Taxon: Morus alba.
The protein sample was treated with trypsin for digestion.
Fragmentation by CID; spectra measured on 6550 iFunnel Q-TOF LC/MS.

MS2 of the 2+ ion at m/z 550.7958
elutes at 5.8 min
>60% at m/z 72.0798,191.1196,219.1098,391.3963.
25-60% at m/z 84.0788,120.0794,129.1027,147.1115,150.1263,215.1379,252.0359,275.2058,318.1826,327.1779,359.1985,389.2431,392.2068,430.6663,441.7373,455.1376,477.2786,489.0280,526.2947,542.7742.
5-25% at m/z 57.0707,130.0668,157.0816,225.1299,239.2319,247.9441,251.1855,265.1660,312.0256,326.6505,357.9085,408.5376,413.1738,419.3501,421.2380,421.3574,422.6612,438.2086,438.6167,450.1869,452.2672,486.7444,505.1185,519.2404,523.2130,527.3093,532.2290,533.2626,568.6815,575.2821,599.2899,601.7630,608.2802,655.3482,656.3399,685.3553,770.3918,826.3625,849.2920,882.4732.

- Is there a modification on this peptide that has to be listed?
  No, there is none to report.

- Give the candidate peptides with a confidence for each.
  - FAVQEHNKK, 99%

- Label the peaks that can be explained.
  {"imm V": 72.0798, "imm K-17": 84.0788, "imm F": 120.0794, "y1-18": 129.1027, "y1": 147.1115, "a2": 191.1196, "b2": 219.1098, "y2": 275.2058, "b3": 318.1826, "y3": 389.2431, "y6^2+": 392.2068, "y7^2+": 441.7373, "b5": 575.2821, "y5": 655.3482, "b7": 826.3625, "y7": 882.4732}

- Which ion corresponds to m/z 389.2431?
  The ion y3 gives the peak at m/z 389.2431; it corresponds to the last 3 residues (NKK), charge 1+.

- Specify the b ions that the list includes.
  b2, b3, b5 and b7.